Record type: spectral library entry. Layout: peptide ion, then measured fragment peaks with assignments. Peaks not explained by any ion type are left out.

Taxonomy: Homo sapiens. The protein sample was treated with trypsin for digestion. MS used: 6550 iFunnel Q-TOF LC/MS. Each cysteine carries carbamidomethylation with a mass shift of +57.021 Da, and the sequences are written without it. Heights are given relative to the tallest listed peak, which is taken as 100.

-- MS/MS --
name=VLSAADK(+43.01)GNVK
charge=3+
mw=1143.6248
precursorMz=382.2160
(147.112,59) y1
(185.163,46) a2
(213.158,85) b2
(246.181,24) y2
(271.136,25) int. GNV
(272.156,52) int. LSA
(286.156,39) y5-NH3^2
(294.675,61) y5^2
(300.193,45) b3
(343.194,20) y3-NH3
(343.233,52) a4
(343.673,23) y6-NH3^2
(345.137,29) int. SAAD
(371.229,24) b4
(376.539,50) parent-NH3^3
(414.270,37) a5
(417.244,100) y4
(442.260,31) b5
(466.738,26) y9^2
(514.272,49) y10-H2O^2
(571.312,25) y5-NH3
(686.343,42) y6-NH3
(757.383,53) y7-NH3
(774.404,16) y7
Reliability: high, 90%

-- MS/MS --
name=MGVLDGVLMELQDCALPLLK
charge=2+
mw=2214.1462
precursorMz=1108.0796
(147.111,25) y1
(260.195,50) y2
(270.180,9) int. GVL
(288.133,24) b3
(385.206,18) int. GVLD
(470.332,100) y4
(573.277,26) b6
(583.416,13) y5
(654.449,9) y6
(672.331,32) b7
(785.418,32) b8
(814.482,16) y7
(898.444,23) b9-H2O
(912.464,7) y8-NH3
(916.464,35) b9
(929.503,37) y8
(1017.507,22) a10
(1040.557,13) y9-NH3
(1045.490,12) b10
(1158.604,31) b11
(1170.654,15) y10
(1282.689,3) y11-NH3
(1286.667,5) b12
(1299.679,9) y11
(1413.735,10) y12-NH3
(1430.721,5) y12
Reliability: very high, 99%

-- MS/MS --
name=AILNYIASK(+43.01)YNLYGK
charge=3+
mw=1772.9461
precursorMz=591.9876
(136.075,77) imm(Y)
(157.133,100) a2
(185.126,46) b2
(204.132,29) y2
(272.159,30) int. IAS
(367.193,34) y3
(391.196,29) int. LNY
(456.232,15) y7-NH3^2
(462.234,26) int. NYIA
(464.742,21) y7^2
(499.751,13) y8-NH3^2
(504.277,14) int. ILNY
(508.257,10) y8^2
(543.781,22) y9^2
(557.312,10) b5-H2O
(558.289,11) b5-NH3
(575.317,27) b5
(594.320,32) y5
(673.345,14) y11-NH3^2
(681.850,10) y11^2
(688.401,16) b6
(704.382,17) b12^2
(742.409,23) b7-NH3
(757.383,66) y6
(795.420,28) y13^2
(1015.518,14) y8
(1069.518,20) y9-NH3
(1086.553,17) y9
Reliability: high, 90%

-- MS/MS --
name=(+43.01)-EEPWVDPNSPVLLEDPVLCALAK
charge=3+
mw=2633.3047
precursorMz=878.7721
(130.085,14) y1-NH3
(147.112,17) y1
(173.054,80) b1
(218.148,22) y2
(302.094,31) b2
(358.157,34) int. LED
(373.185,15) int. VLC
(399.149,60) b3
(436.253,57) y8^2
(557.231,13) a4
(562.295,18) y5
(585.220,30) b4
(614.827,40) y11^2
(684.291,56) b5
(799.320,17) b6
(871.506,100) y8
(967.009,13) y18-H2O^2
(976.001,17) y18^2
(986.526,35) y9
(1115.567,29) y10
(1118.569,36) y20^2
(1167.106,56) y21^2
(1228.658,58) y11
(1341.729,29) y12
Reliability: high, 90%